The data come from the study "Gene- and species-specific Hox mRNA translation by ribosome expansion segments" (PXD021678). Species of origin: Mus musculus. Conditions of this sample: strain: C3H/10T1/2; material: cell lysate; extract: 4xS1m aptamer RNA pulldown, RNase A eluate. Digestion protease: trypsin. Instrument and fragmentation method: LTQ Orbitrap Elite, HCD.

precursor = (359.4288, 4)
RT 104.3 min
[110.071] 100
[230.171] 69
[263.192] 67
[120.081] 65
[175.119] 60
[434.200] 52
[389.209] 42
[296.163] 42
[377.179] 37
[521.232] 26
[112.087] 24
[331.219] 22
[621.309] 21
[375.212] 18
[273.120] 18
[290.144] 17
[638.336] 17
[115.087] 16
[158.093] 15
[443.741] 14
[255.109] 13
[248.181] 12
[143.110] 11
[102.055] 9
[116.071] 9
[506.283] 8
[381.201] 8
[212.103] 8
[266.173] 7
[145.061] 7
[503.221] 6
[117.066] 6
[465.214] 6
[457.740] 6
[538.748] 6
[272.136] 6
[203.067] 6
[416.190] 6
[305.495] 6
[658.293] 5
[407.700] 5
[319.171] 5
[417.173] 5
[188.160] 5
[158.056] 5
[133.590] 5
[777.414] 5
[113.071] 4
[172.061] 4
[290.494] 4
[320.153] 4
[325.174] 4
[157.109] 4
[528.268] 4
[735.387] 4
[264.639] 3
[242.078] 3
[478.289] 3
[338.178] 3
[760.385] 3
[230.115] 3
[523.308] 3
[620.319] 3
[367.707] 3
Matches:
#1 (+229.16)-EFDRHSGSDR (very high, 99%)
Modified residues: a TMT 6/10/11-plex tag on the N-terminus
Precursor mass error: +0.7 ppm
Matched intensity: 69%
Source protein: SERPINE1 mRNA-binding protein 1 (Serbp1, Q9CY58)
Observed mass: 1433.686 Da
Order not fixed by the main ion series: none
Annotated peaks: 175.119 is y1; 290.144 is y2; 377.179 is y3; 434.200 is y4; 521.232 is y5; 658.293 is y6; 407.700 is y7^2+; 272.136 is y7^3+; 465.214 is y8^2+; 538.748 is y9^2+; 506.283 is b2; 621.309 is b3; 777.414 is b4; 389.209 is b4^2+; 457.740 is b5^2+; 305.495 is b5^3+; 157.109 is y1-H2O; 158.093 is y1-NH3; 273.120 is y2-NH3; 416.190 is y4-H2O; 417.173 is y4-NH3; 503.221 is y5-H2O; 760.385 is b4-NH3; 331.219 is a1; 478.289 is a2; 117.066 is internal SG-CO; 145.061 is internal SG; 203.067 is internal SD; 381.201 is internal RHS; 102.055 is imm. E; 110.071 is imm. H; 112.087 is imm. R-NH3; 120.081 is imm. F; 230.171 is tag ion